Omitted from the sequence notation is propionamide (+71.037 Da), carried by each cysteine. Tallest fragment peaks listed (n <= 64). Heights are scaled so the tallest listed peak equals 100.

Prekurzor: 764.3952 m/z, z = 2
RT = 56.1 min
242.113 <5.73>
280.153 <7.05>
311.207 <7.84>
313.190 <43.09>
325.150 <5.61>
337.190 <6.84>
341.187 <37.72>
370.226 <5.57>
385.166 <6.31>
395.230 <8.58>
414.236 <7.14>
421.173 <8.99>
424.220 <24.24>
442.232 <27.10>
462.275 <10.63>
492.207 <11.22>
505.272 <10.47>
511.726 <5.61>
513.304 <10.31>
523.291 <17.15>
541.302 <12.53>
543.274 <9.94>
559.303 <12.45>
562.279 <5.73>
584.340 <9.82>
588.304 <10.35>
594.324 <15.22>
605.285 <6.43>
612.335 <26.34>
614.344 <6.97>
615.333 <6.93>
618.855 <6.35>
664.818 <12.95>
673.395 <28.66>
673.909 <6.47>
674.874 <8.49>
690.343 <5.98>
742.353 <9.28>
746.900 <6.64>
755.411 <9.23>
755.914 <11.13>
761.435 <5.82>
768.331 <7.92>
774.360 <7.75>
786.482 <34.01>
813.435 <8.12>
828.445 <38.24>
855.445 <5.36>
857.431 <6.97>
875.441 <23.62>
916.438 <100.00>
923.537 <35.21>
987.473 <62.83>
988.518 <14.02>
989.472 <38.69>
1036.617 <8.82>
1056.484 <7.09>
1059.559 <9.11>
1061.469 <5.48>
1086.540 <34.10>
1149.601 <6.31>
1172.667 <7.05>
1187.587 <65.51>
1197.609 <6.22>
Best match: SPGVTVAPEMCPIR (confidence 0.99)
PTMs: only the fixed ones
Formula: C65H110N18O20S2
Error: +11.3 ppm
Share of listed intensity explained: 46%
Backbone bonds with an ion: 7 of 13
Protein's organism: Homo sapiens
What each peak is:
916.438  y7
1187.587  y10
987.473  y8
341.187  b4
1086.540  y9
442.232  b5
612.335  b7
424.220  b5-18
523.291  b6-18
594.324  b7-18
541.302  b6
559.303  y4
513.304  a6
584.340  a7
414.236  a5
690.343  y5
242.113  b3

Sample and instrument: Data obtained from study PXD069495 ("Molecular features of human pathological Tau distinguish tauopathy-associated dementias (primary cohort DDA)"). The origin of the sample is Homo sapiens. Conditions of this sample: material: cerebral cortex; clinical group: Alzheimer disease; extract: sarkosyl-insoluble fraction. The digest was prepared with trypsin. Instrument: timsTOF Pro.